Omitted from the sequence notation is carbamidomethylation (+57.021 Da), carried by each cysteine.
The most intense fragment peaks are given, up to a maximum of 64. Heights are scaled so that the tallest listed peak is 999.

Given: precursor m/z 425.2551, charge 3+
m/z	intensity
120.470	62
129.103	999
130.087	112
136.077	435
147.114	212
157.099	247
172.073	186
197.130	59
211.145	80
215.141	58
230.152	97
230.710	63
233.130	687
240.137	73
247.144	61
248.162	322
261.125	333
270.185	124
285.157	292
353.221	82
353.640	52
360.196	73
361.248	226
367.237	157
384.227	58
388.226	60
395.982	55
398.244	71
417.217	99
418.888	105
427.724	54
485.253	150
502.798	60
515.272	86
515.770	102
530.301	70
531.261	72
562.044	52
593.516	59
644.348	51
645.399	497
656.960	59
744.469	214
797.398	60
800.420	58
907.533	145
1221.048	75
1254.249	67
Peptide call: GVLPYVGNLITK (confident)
Modified residues: none | Formula: C60H100N14O16 | Calculated mass: 1272.7442 Da | Bond coverage: 8 of 11 | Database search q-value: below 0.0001 | Neutral mass: 1272.743 Da
Fragment assignments:
129.103  a2+
130.087  y1-NH3+
136.077  immonium Y
147.114  y1+
157.099  b2+
172.073  int. GN
197.130  int. IT-H2O
211.145  int. LP
215.141  int. IT
230.152  y2-H2O+
233.130  int. PY-CO
248.162  y2+
261.125  int. PY
270.185  b3+
285.157  int. GNL
360.196  int. PYV
361.248  y3+
367.237  b4+
384.227  int. VGNL
398.244  int. GNLI
417.217  int. PYVG
502.798  y9++
530.301  b5+
531.261  int. PYVGN
644.348  int. PYVGNL
645.399  y6+
744.469  y7+
907.533  y8+

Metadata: Peptides were produced with trypsin as the protease. Measured on Orbitrap Exploris 480 (HCD).